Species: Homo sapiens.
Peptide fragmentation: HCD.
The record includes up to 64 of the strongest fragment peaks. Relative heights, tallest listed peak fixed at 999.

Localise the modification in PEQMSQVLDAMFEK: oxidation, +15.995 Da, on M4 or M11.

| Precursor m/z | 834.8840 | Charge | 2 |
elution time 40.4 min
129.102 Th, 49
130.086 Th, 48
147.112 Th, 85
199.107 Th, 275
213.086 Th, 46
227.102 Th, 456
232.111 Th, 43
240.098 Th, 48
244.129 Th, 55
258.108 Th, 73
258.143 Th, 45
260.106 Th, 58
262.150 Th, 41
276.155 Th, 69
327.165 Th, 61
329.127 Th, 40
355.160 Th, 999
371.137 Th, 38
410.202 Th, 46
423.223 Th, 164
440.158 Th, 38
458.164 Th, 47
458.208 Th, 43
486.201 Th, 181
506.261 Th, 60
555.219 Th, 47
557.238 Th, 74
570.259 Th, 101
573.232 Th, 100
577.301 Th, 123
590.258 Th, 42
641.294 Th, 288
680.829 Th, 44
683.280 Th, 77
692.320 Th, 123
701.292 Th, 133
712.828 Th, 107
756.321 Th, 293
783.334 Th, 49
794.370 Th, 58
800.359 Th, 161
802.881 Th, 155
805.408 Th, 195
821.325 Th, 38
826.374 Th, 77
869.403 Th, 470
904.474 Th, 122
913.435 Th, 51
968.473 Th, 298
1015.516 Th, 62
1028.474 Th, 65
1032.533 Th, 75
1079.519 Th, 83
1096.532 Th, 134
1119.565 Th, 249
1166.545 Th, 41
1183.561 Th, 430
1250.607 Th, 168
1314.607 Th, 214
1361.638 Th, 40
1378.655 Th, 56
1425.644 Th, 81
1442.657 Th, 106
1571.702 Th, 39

The peptide is PEQMSQVLDAM[Oxidation]FEK; the site is M11. Ion evidence (y7 at 869.403, y8 at 968.473 and y10 at 1183.561) fits M11, not M4.

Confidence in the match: 0.99
Peak annotations: 129.102: y1-H2O | 130.086: y1-NH3 | 147.112: y1 | 199.107: a2 | 227.102: b2 | 232.111: internal QM-CO | 240.098: internal EQ-H2O | 258.108: internal EQ | 258.143: y2-H2O | 260.106: internal QM | 276.155: y2 | 327.165: a3 | 355.160: b3 | 423.223: y3 | 458.208: a4 | 486.201: b4 | 506.261: y4-CH4SO | 555.219: b5-H2O | 570.259: y4 | 573.232: b5 | 641.294: y5 | 683.280: b6-H2O | 692.320: y6-CH4SO | 701.292: b6 | 712.828: y12-H2O++ | 756.321: y6 | 783.334: b7-NH3 | 800.359: b7 | 802.881: precursor-CH4SO++ | 805.408: y7-CH4SO | 826.374: precursor-NH3++ | 869.403: y7 | 904.474: y8-CH4SO | 913.435: b8 | 968.473: y8 | 1028.474: b9 | 1032.533: y9-CH4SO | 1096.532: y9 | 1119.565: y10-CH4SO | 1166.545: y10-NH3 | 1183.561: y10 | 1250.607: y11-CH4SO | 1314.607: y11 | 1378.655: y12-CH4SO | 1425.644: y12-NH3 | 1442.657: y12 | 1571.702: y13